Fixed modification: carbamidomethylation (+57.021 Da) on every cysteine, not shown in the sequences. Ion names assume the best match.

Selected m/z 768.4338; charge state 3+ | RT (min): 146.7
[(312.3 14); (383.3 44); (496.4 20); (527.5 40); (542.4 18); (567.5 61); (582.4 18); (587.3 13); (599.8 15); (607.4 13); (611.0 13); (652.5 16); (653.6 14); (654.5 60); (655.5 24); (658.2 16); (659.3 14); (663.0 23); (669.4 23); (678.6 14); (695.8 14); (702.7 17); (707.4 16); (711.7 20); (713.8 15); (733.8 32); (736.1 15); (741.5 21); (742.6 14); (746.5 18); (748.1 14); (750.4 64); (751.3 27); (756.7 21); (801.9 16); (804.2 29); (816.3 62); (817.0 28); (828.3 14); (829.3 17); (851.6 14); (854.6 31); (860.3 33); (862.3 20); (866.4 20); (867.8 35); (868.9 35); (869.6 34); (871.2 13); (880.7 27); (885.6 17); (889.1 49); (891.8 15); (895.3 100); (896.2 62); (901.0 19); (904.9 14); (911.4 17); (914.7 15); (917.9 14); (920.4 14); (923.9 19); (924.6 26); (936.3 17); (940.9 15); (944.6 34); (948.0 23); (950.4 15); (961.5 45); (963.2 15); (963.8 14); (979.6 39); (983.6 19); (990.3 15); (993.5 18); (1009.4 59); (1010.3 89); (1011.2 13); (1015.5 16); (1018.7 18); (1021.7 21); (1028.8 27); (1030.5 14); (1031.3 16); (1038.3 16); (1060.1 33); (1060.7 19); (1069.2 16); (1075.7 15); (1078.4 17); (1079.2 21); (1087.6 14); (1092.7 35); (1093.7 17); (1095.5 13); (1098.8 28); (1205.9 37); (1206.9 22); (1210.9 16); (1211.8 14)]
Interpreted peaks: 383.3 [y3] | 496.4 [y4] | 567.5 [y5] | 654.5 [y6] | 854.6 [y8] | 983.6 [y9] | 1098.8 [y10] | 663.0 [y12++] | 889.1 [y16++] | 1060.1 [y19++] | 527.5 [b5] | 866.4 [b8] | 979.6 [b9] | 1092.7 [b10] | 1205.9 [b11] | 904.9 [b17++] | 961.5 [b18++] | 1018.7 [b19++] | 860.3 [b16-H2O++] | 655.5 [y6 13C] | 1093.7 [b10 13C] | 1206.9 [b11 13C]
Match: AIVNEPEILLLDESLSALDLK(+8)
Assignment confidence: 0.99
Mods: a heavy SILAC label on K21; Theoretical neutral mass: 2302.2763 Da; Precursor mass error: +1.4 ppm; Explained intensity: 29%; Backbone bonds with an ion: 13 of 20; Measured neutral mass: 2302.280 Da

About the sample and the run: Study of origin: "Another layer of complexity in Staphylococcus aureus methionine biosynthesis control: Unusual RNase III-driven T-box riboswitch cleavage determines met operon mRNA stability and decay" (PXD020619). Source species: Staphylococcus aureus subsp. aureus str. Newman. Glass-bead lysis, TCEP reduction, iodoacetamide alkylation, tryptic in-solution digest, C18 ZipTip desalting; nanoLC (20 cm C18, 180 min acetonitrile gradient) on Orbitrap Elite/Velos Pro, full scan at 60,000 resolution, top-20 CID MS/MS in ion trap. Digestion protease: trypsin. The method of fragmentation was CID. Fragment tolerance: 0.5 m/z.